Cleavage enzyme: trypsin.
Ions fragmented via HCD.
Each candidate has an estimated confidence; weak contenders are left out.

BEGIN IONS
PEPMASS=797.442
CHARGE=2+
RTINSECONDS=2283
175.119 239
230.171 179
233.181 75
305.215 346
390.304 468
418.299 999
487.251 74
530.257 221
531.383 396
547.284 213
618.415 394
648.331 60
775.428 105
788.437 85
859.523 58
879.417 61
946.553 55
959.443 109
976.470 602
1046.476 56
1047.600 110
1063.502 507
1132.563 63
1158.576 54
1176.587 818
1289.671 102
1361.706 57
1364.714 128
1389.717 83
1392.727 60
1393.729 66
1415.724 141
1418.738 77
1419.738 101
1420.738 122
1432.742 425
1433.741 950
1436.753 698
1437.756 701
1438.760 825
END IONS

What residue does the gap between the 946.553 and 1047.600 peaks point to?
The interval measures 101.047 and matches threonine (T), residue mass 101.048.

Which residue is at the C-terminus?
R (arginine).

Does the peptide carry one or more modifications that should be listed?
Yes; a TMTpro tag on the N-terminus.

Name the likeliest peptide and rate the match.
(+304.21)-IISPGSSTPSSTR
Conf.: 0.99

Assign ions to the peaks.
- 175.119: y1
- 305.215: intact tag
- 390.304: a1
- 418.299: b1
- 530.257: y5-NH3
- 531.383: b2
- 547.284: y5
- 618.415: b3
- 648.331: y6
- 788.437: parent-H2O 2+
- 859.523: b6
- 879.417: y9
- 946.553: b7
- 959.443: y10-NH3
- 976.470: y10
- 1046.476: y11-NH3
- 1047.600: b8
- 1063.502: y11
- 1158.576: y12-H2O
- 1176.587: y12

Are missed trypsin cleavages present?
None.

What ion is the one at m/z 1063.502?
Identity of m/z 1063.502: y11 - the last 11 residues (SPGSSTPSSTR), charge 1+.

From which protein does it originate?
Regulation of nuclear pre-mRNA domain-containing protein 2 (RPRD2, Q5VT52, Homo sapiens), residues 756 to 768.

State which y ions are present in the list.
y1, y5, y6, y9, y10, y11 and y12.